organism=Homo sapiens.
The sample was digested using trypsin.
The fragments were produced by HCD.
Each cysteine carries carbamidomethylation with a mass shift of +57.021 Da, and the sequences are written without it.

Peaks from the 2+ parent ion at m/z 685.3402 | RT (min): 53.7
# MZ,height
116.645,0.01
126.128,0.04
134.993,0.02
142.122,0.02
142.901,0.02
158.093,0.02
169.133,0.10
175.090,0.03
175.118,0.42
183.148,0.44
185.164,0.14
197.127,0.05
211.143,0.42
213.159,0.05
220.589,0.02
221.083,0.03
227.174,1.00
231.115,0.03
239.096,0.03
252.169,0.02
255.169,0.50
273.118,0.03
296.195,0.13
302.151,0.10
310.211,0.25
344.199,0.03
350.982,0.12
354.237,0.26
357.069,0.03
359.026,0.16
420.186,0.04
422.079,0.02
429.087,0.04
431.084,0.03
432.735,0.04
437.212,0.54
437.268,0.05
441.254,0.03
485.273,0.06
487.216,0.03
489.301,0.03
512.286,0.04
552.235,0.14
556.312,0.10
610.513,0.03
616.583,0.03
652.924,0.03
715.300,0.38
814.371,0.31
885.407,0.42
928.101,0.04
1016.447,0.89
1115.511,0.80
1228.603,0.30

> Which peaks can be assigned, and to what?
175.12 = y1, 437.21 = y3, 552.24 = y4, 715.30 = y5, 814.37 = y6, 885.41 = y7, 1016.45 = y8, 1115.51 = y9, 1228.60 = y10, 255.17 = b2, 354.24 = b3, 485.27 = b4, 556.31 = b5, 158.09 = y1-NH3, 273.12 = y2-NH3, 420.19 = y3-NH3, 227.17 = a2, 185.16 = internal LV-CO, 213.16 = internal LV, 231.12 = internal VM, 302.15 = internal VMA, 344.20 = internal LVM

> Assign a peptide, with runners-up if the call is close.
{"(+42.01)-VLVMAVYDFDR": "confident"}

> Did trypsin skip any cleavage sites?
There are none.

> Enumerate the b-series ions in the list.
b2, b3, b4 and b5.